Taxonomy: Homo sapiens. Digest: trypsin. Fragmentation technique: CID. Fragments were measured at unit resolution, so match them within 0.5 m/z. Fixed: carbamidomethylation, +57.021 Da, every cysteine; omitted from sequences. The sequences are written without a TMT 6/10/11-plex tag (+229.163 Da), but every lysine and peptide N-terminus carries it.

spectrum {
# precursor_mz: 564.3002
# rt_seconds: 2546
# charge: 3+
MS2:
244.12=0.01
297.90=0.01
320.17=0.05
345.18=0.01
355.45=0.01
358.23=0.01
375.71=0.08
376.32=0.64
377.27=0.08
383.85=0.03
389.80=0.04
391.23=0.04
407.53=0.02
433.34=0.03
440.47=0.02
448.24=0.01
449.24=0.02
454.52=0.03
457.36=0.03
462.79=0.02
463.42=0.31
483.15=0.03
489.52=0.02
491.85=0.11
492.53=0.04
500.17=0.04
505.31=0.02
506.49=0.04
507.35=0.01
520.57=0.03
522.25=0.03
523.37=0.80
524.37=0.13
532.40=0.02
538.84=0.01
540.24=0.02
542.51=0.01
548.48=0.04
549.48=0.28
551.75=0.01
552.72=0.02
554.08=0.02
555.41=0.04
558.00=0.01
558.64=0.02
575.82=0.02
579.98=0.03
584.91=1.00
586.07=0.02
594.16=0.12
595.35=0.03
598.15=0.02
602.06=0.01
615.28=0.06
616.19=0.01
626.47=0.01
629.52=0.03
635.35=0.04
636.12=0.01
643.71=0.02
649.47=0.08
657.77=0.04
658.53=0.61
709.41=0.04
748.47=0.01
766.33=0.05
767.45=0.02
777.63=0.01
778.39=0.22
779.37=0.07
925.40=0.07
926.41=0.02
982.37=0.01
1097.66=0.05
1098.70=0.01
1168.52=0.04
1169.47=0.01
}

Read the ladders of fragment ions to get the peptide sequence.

Precursor m/z 564.3002 at 3+ works out to 1689.879 Da neutral mass.

Stepping through the y ions from the C-terminus, beginning from water plus a proton (19.018):
y1 376.32: +357.30 = K(+229.16)
y2 523.37: +147.05 = F
y3 594.16: +70.79 = A
y4 709.41: +115.25 = D
y5 766.33: +56.92 = G
How far from the last y ion to MH+? 924.56 = an open gap

b ladder, starting at 1.007 for a proton, read from the N-terminus:
b 500.17: +499.16 = a gap that fits N + R, after taking off the terminal +229.16 (order open)
b 615.28: +115.11 = D
b 778.39: +163.11 = Y
b 925.40: +147.01 = F
b 1097.66: +172.26 = a gap that fits A + T, or D + G (order open)
b 1168.52: +70.86 = A
Step from the last b ion to MH+ less water: 504.36 = a gap that fits F + K(+229.16), or K(+229.16) + M(+15.99) (order open)

Reading, N- to C-terminus: <gap 499.16>DYFGDAFK (unresolved stretches are given as masses).

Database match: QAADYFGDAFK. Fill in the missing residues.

499.16: [+229.1629]-QAA, 499.296 by calculation
Calculated mass 1689.877 Da; observed 1689.879 Da.

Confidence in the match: near certain, 99%
Labelled peaks:
  376.32 y1
  377.27 y1 M+1
  383.85 y5²⁺
  389.80 b5²⁺
  457.36 y6²⁺
  463.42 b6²⁺
  491.85 b7²⁺
  500.17 b3
  523.37 y2
  524.37 y2 M+1
  549.48 b8²⁺
  584.91 b9²⁺
  594.16 y3
  595.35 y3 M+1
  615.28 b4
  616.19 b4 M+1
  649.47 b10-H2O²⁺
  658.53 b10²⁺
  709.41 y4
  766.33 y5
  767.45 y5 M+1
  778.39 b5
  779.37 b5 M+1
  925.40 b6
  926.41 b6 M+1
  1097.66 b8
  1098.70 b8 M+1
  1168.52 b9
  1169.47 b9 M+1